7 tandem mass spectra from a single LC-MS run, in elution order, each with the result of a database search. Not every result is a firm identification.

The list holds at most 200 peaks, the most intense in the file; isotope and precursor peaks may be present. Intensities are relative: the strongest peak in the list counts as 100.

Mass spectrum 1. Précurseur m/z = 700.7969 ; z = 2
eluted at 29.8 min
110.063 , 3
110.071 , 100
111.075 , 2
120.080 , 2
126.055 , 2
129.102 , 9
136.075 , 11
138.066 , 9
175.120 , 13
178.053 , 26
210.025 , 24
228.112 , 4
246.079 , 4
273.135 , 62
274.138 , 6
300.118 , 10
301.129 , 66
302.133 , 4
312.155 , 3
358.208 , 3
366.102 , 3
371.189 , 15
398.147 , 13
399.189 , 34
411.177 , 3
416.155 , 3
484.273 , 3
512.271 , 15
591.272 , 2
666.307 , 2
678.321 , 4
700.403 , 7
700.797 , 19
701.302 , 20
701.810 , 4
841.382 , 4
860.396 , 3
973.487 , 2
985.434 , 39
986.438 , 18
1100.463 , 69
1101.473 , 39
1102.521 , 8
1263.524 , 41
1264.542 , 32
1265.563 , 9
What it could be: {"HYDGSYS[Dehydrated]TFGER": "35%", "HYDGSYSTFGE[Dehydrated]R": "30%", "HYDGSYST[Dehydrated]FGER": "20%"}
Neutral mass: 1399.579 Da
Assignments (first sequence): imm. H 110.07, y10 1100.46, b2 301.13, a2 273.14, y11 1263.52, y10 isotope 1101.47, y9 985.43, p(2+) isotope 701.30, p(2+) 700.80, y9 isotope 986.44, y1 175.12, b3-18 398.15, imm. Y 136.08, a2 isotope 274.14, y6 678.32, b2 isotope 302.13, y7 841.38, p(2+) 2nd isotope 701.81, b3 416.16, imm. H isotope 111.08, imm. F 120.08

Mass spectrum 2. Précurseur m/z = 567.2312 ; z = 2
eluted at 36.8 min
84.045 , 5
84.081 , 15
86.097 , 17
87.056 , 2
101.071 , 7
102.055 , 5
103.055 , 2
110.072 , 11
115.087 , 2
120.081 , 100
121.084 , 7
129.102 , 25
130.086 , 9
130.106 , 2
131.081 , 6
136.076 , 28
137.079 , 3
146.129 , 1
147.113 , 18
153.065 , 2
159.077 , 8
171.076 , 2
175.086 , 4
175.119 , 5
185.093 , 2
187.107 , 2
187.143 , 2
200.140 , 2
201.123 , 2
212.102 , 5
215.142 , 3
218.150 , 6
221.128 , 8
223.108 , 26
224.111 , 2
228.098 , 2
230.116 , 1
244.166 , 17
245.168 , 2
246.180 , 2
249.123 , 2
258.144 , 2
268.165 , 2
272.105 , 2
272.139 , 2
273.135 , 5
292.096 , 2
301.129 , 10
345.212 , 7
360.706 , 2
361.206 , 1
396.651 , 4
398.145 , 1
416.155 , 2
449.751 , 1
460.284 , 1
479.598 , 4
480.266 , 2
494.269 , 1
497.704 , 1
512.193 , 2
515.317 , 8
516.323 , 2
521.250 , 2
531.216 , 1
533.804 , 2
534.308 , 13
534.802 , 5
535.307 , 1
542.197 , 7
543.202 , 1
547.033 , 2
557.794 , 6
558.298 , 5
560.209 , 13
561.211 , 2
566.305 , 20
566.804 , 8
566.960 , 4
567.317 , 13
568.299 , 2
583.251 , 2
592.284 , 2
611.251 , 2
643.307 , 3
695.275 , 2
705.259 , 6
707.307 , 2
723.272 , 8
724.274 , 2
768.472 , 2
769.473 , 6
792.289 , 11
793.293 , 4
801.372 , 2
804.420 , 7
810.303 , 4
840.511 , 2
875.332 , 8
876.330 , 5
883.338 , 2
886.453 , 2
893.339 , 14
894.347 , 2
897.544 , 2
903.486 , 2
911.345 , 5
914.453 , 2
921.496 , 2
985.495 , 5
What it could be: {"HYDGSYSTFG": "99%"}
Matched intensity: 44%; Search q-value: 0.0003; Neutral mass: 1132.448 Da
Assignments: imm. F 120.08, imm. Y 136.08, y2 223.11, b8-18 893.34, b5 560.21, imm. H 110.07, b7-18 792.29, b2 301.13, b6 723.27, int TF-28 221.13, imm. F isotope 121.08, b5-18 542.20, b6-18 705.26, a2 273.14, b8 911.35, b7-18 isotope 793.29, b7-18(2+) 396.65, b7 810.30, imm. Y isotope 137.08, int TF 249.12, b6 isotope 724.27, b3 416.16, y2 isotope 224.11, b8-18 isotope 894.35, a6 695.28, b5 isotope 561.21, b3-18 398.15, b5-18 isotope 543.20

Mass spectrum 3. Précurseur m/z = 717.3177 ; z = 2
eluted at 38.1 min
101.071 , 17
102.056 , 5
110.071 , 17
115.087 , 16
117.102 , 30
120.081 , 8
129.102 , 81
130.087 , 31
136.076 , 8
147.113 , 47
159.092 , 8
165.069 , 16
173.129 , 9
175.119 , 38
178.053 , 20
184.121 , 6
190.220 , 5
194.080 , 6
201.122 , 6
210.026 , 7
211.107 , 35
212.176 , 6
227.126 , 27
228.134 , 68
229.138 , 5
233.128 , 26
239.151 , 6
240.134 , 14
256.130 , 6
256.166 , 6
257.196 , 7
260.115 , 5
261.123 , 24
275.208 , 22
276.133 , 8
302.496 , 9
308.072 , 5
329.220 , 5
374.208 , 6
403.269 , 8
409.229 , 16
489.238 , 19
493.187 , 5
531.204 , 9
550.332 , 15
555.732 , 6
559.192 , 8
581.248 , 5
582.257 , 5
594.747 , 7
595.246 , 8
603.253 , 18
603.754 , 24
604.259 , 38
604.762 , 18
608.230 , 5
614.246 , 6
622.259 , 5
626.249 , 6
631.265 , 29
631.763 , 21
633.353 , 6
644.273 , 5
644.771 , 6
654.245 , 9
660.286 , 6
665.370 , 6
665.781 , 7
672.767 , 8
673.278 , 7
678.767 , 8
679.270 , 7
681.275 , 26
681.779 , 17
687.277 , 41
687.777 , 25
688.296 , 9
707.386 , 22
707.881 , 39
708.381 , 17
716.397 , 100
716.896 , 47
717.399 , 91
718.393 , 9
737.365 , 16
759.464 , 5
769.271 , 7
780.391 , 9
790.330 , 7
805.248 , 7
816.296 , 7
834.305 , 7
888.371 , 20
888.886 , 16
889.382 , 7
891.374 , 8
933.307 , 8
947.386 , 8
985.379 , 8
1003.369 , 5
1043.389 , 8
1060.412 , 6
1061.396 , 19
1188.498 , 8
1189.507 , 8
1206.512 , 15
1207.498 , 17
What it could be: none found
Neutral mass: 1432.621 Da

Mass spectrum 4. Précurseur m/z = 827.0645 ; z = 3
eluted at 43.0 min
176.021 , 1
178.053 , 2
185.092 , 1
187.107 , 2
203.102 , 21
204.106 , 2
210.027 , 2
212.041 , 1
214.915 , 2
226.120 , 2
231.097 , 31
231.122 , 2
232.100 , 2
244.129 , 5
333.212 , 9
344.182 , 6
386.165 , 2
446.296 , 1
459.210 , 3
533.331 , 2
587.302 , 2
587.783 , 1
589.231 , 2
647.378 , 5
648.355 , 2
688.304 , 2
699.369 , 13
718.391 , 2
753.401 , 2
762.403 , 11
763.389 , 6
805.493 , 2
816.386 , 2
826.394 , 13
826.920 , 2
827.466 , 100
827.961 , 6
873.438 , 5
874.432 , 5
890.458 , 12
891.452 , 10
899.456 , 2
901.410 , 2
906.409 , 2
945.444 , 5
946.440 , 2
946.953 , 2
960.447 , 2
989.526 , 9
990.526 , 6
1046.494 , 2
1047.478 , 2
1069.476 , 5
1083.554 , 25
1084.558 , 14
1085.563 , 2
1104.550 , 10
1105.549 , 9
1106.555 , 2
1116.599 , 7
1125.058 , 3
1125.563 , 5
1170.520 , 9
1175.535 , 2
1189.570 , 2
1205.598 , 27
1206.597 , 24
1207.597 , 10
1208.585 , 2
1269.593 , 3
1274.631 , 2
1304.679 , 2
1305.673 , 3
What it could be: {"TEIDKPSQM[Oxidation]Q[Deamidated]VTDVQDNSISVK": "80%", "TEIDKPSQ[Deamidated]M[Oxidation]QVTDVQDNSISVK": "20%"}
Neutral mass: 2478.172 Da
Assignments (first sequence): b2 231.10, y11 1205.60, y11 isotope 1206.60, a2 203.10, y8 890.46, y7 762.40, y10 1104.55, y11 2nd isotope 1207.60, y10 isotope 1105.55, y9 989.53, y3 333.21, y9 isotope 990.53, b3 344.18, y20(2+) isotope 1125.56, y6 647.38, y8-17 873.44, int DK 244.13, b4 459.21, y12 isotope 1305.67, y20(2+) 1125.06, y12 1304.68, b5 587.30, b10 1175.54, int PSQM[Oxidation]Q[Deamidated] 589.23, b8 899.46, y10 2nd isotope 1106.56, b9 1046.49, int SV 187.11, y21(2+) 1189.57, a2 isotope 204.11, y17(2+) 946.95, b2 isotope 232.10, y5 533.33, y4 446.30, int PS 185.09

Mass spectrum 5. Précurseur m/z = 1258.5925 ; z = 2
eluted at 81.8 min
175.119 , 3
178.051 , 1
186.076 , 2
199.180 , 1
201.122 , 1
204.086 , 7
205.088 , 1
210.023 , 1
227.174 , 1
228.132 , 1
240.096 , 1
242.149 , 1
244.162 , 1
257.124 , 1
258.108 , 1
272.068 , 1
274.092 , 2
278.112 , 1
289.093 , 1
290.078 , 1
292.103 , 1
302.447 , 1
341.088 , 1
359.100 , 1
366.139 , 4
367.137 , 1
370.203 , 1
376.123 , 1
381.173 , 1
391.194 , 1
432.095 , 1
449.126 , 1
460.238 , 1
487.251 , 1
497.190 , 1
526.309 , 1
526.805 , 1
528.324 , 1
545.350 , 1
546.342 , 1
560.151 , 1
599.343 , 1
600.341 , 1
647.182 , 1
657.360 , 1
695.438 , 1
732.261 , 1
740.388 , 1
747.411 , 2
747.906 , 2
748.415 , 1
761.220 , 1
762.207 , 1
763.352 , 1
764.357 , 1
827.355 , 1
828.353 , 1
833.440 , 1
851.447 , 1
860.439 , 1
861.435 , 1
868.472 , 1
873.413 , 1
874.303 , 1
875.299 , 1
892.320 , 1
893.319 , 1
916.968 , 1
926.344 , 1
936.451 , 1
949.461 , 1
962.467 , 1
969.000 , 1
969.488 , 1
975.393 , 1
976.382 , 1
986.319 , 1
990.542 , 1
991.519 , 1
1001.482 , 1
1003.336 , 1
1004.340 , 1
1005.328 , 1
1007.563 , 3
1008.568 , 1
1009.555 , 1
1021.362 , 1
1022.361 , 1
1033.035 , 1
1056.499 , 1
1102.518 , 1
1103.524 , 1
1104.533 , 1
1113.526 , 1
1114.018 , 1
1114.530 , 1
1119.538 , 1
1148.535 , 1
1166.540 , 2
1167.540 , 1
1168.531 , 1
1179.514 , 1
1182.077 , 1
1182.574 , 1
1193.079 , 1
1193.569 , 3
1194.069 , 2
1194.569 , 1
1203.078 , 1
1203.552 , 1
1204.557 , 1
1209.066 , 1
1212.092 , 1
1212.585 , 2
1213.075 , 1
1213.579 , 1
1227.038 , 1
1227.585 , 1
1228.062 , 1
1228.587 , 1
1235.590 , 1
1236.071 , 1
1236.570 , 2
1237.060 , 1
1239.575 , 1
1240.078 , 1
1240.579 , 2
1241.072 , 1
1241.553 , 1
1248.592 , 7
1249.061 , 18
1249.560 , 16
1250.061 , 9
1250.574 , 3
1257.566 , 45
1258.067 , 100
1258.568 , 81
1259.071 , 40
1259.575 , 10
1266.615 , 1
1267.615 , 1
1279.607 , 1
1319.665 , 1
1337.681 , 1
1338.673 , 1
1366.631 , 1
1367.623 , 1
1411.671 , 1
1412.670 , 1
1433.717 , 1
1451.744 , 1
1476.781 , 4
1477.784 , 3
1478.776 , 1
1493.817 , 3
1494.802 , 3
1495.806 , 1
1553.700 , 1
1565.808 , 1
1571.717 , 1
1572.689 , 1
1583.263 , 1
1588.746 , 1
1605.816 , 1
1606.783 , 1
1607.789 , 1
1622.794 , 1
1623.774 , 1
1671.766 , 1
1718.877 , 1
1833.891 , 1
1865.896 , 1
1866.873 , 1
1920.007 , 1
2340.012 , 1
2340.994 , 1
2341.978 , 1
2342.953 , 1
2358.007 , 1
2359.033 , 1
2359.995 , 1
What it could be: {"QC[Carbamidomethyl]C[Carbamidomethyl]ESNLEPLFEGYIETLRR via the M+2 peak": "85%", "EC[Carbamidomethyl]C[Carbamidomethyl]QSNLEPLFEGYIETLRR via the M+2 peak": "5%"}
Matched intensity: 20%; Neutral mass: 2515.170 Da (M+2 peak)
Assignments (first sequence): p-17(2+) 1249.06, p-17(2+) isotope 1249.56, p-17(2+) 2nd isotope 1250.06, p-18(2+) 1248.59, y12-17 1476.78, y12-17 isotope 1477.78, y12 1493.82, y19(2+) 1193.57, y1 175.12, y8 1007.56, y12(2+) 747.41, y19(2+) isotope 1194.07, y19(2+) 2nd isotope 1194.57, y4 545.35, y12-17 2nd isotope 1478.78, y8 isotope 1008.57, b8 1021.36, y8-17 990.54, y13-17 1605.82, b8-17 1004.34, b7-17 875.30, b7-18 874.30, b19 2340.01, y18(2+) 1113.53, b7 892.32, b2 289.09, y16(2+) 969.00, b8 isotope 1022.36, y14-17 1718.88, b3-17 432.10, y5-17 657.36, b3 449.13, y16-17 1920.01, y18(2+) 2nd isotope 1114.53, y14(2+) 868.47, b5-18 647.18, b6-18 761.22, b7 isotope 893.32, y4-17 528.32, b4-18 560.15, y18(2+) isotope 1114.02, int NL 228.13, y15-17(2+) 916.97, int EPLF 487.25, b6-17 762.21, b2-17 272.07, int C[Carbamidomethyl]E 290.08

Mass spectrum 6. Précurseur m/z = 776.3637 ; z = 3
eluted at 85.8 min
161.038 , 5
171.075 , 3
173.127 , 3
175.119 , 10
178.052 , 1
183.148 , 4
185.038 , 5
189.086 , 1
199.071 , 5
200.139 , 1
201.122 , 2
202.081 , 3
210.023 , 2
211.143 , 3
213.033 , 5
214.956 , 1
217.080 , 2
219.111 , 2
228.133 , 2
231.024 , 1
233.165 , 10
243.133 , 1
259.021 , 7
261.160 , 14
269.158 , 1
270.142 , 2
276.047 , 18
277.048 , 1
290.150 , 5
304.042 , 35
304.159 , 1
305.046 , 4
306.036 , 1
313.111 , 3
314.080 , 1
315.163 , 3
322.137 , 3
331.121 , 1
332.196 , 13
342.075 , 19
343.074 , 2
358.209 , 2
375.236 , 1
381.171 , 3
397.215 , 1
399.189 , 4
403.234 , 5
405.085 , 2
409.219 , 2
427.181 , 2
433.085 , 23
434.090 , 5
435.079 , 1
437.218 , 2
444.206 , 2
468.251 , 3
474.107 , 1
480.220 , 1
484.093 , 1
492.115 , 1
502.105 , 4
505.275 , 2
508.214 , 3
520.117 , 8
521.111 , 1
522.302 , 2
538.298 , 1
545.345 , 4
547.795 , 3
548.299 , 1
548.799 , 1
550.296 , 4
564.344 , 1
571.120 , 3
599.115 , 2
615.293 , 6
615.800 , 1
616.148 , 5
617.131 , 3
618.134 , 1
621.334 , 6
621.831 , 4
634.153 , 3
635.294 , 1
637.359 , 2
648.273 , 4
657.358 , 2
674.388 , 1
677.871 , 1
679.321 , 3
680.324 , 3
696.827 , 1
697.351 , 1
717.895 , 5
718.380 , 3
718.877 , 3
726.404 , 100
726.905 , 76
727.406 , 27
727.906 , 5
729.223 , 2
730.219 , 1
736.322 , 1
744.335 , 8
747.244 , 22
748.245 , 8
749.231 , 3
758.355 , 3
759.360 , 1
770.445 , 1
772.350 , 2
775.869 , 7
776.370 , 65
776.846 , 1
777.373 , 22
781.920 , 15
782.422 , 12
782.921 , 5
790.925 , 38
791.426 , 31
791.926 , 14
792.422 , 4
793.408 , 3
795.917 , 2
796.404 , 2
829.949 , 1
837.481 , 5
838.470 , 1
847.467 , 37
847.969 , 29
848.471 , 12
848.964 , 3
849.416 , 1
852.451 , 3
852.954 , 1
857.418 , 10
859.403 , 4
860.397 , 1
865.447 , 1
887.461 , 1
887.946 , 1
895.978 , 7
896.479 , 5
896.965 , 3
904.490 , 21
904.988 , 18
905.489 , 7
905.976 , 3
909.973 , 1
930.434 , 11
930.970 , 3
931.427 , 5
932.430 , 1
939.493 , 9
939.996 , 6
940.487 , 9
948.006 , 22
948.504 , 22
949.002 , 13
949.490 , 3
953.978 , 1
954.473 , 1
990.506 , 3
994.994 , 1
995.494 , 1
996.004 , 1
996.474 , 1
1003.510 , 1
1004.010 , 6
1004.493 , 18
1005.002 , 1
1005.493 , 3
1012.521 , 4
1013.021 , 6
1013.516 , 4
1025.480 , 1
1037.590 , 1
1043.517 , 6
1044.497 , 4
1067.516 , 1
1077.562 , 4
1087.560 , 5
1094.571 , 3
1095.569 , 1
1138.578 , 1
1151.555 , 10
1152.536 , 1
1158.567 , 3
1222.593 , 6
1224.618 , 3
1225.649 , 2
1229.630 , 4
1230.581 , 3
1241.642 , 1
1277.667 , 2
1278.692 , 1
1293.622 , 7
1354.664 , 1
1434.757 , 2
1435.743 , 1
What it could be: none found
Neutral mass: 2326.069 Da

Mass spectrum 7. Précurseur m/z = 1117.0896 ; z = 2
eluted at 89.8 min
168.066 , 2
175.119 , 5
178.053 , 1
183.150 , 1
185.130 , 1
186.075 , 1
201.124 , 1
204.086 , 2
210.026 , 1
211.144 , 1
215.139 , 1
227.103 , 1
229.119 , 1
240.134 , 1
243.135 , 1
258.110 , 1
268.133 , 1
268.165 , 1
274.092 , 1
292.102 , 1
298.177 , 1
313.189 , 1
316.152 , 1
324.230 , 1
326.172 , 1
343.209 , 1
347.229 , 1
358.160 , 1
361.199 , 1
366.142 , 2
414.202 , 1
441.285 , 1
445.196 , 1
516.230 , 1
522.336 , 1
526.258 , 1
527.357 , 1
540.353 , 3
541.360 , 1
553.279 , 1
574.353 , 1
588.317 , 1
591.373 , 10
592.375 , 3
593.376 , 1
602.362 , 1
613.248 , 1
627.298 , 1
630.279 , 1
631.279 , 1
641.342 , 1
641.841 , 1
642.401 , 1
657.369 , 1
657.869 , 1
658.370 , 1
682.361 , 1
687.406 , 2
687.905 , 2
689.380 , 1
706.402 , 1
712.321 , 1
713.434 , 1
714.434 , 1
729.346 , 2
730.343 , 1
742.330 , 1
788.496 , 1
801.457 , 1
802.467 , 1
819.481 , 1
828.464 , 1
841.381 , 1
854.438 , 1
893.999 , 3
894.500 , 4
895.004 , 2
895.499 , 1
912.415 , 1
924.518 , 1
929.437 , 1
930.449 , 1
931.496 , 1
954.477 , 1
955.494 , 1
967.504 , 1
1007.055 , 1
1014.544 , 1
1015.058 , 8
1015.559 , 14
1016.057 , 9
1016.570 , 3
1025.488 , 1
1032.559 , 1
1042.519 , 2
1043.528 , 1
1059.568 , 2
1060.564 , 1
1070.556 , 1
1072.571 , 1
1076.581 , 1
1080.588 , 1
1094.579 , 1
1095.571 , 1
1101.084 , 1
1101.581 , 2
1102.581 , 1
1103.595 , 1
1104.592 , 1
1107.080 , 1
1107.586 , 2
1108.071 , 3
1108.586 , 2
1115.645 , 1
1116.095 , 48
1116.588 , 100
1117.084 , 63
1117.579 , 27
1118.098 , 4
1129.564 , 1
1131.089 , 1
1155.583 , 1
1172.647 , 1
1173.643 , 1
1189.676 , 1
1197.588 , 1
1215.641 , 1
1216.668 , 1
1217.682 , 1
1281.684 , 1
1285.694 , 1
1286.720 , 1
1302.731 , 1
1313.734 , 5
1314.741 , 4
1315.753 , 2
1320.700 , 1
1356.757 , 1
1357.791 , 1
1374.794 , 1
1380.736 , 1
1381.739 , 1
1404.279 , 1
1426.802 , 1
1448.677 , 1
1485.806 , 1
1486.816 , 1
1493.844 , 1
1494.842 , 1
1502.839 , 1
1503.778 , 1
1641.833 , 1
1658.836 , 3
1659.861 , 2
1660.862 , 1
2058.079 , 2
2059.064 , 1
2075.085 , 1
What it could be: {"SDLEANVEALIQEIDFLRR via the M+2 peak": "99%"}
Matched intensity: 77%; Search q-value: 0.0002; Neutral mass: 2232.165 Da (M+2 peak)
Assignments: p(2+) isotope 1116.59, p(2+) 2nd isotope 1117.08, p(2+) 1116.10, p(2+) 3rd isotope 1117.58, y17(2+) isotope 1015.56, y4 591.37, y17(2+) 2nd isotope 1016.06, y17(2+) 1015.06, y1 175.12, y15(2+) isotope 894.50, y4 isotope 592.38, y15(2+) 894.00, y11(2+) 687.41, p-17(2+) 1107.59, y11(2+) isotope 687.91, b7 729.35, b10 1042.52, y15(2+) 2nd isotope 895.00, y8-17 1059.57, y4-17 574.35, b10 isotope 1043.53, y9-17 1172.65, y12 1502.84, y12-17 isotope 1486.82, b6-17 613.25, b9 929.44, y11-17 1356.76, b11 1155.58, y12-17 1485.81, y8-17 isotope 1060.56, y6-17 802.47, b5 516.23, y7-17 931.50, y8 1076.58, b7 isotope 730.34, b3 316.15, b9-17 912.42, y9 1189.68, y13(2+) 801.46, y9-17 isotope 1173.64, y4 2nd isotope 593.38, y15(2+) 3rd isotope 895.50, p-18(2+) 1107.08, y5 706.40, y10 1302.73, y5-17 689.38, int DLE 358.16, b4 445.20, b6 630.28, b10-17 1025.49, y18(2+) 1072.57, y6 819.48, b7-17 712.32, int EANV 414.20, b6 isotope 631.28

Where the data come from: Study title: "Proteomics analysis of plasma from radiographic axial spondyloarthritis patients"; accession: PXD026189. The sample derives from Homo sapiens. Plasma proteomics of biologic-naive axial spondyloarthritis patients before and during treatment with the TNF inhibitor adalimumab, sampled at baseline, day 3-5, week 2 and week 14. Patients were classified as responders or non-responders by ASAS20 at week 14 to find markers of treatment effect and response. Conditions of this sample: material: depleted plasma; treatment: adalimumab; clinical group: axial spondyloarthritis, non-responder. Proteolysis: trypsin. Spectra were acquired on Q Exactive HF.